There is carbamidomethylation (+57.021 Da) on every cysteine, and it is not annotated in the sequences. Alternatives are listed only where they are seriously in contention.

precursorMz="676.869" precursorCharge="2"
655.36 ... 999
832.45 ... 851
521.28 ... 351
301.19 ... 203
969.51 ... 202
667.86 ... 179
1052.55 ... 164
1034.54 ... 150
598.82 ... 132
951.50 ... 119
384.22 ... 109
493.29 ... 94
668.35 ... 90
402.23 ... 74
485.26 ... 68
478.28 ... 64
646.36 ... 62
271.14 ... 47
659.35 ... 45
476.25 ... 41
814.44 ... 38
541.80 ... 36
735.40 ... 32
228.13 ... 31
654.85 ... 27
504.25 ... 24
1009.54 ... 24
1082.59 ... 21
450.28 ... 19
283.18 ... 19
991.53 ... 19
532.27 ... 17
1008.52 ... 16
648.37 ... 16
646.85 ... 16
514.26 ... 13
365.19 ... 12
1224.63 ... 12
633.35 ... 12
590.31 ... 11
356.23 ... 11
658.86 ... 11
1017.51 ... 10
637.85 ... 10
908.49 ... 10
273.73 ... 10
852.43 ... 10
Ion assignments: 301.19 = y3 | 402.23 = y4 | 648.37 = y6 | 735.40 = y7 | 832.45 = y8 | 969.51 = y9 | 485.26 = y9(2+) | 1082.59 = y10 | 541.80 = y10(2+) | 598.82 = y11(2+) | 271.14 = b2 | 384.22 = b3 | 521.28 = b4 | 852.43 = b7 | 951.50 = b8 | 476.25 = b8(2+) | 1052.55 = b9 | 283.18 = y3-H2O | 814.44 = y8-H2O | 590.31 = y11-NH3(2+) | 504.25 = b4-NH3 | 1034.54 = b9-H2O | 356.23 = a3 | 493.29 = a4 | 667.86 = parent-H2O(2+) | 668.35 = parent-NH3(2+) | 228.13 = internal NL | 365.19 = internal NLH | 532.27 = internal PSFVT
Leading candidate: (carb)-INLHPSFVTPGK
Confidence: 80%
Measured neutral mass: 1351.723 Da

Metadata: Sampled organism(s): Mus musculus. Experimental condition: genotype: humanized sickle cell disease (Townes); material: urinary exosomes. The proteins were cleaved with trypsin. Fragmentation: CID; instrument: LTQ Orbitrap.